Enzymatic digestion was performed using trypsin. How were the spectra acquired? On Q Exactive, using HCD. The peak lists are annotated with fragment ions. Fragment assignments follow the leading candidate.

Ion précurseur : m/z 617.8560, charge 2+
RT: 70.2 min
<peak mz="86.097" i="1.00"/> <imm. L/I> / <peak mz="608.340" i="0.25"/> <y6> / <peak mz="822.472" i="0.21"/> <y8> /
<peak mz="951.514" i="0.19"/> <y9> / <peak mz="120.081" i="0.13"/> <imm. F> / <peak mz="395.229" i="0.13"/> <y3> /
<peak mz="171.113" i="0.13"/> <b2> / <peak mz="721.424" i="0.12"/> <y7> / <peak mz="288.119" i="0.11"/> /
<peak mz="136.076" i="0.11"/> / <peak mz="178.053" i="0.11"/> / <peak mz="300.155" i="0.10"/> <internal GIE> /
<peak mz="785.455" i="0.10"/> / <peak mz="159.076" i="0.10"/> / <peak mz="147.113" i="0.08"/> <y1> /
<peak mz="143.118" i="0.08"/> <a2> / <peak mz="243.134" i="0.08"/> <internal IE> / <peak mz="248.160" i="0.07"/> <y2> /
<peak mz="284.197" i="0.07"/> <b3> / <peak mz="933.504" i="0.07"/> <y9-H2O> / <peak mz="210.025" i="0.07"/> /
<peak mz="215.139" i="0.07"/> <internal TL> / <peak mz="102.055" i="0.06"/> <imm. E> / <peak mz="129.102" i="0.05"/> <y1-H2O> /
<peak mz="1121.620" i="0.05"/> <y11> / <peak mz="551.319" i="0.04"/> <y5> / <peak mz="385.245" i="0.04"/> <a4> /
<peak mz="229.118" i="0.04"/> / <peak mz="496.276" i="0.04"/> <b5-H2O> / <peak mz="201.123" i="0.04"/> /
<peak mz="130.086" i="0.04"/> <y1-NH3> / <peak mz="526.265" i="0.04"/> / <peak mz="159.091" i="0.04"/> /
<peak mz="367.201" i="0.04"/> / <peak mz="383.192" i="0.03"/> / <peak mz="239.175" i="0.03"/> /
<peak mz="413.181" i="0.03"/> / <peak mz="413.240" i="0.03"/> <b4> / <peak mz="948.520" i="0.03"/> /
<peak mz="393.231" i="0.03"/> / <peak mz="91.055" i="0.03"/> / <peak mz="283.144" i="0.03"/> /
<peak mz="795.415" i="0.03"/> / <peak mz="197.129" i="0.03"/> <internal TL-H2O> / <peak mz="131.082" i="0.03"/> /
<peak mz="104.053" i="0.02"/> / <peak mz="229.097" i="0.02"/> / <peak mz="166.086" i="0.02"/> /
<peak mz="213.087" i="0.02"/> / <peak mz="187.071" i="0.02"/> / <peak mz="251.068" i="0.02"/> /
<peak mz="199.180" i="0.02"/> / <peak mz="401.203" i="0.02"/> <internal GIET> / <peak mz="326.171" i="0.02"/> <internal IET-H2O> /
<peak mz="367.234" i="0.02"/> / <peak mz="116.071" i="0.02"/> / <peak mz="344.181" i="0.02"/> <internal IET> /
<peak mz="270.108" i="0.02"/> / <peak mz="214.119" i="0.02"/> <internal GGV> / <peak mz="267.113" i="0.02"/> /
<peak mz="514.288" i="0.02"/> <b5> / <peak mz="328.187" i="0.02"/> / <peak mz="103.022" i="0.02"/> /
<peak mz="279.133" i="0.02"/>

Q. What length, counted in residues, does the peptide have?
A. Residues: 12.

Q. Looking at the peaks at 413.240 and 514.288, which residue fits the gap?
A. The match is threonine (T): gap 101.048, residue mass 101.048.

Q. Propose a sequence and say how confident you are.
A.
#1 LGIETLGGVFTK (prob. 99%)

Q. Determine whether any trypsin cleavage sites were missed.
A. Count: 0.

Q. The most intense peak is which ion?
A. m/z 86.097 is assigned as imm. L/I, that is, the immonium ion of leucine or isoleucine.

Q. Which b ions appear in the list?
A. b2, b3, b4 and b5.

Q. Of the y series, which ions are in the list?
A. y1, y2, y3, y5, y6, y7, y8, y9 and y11.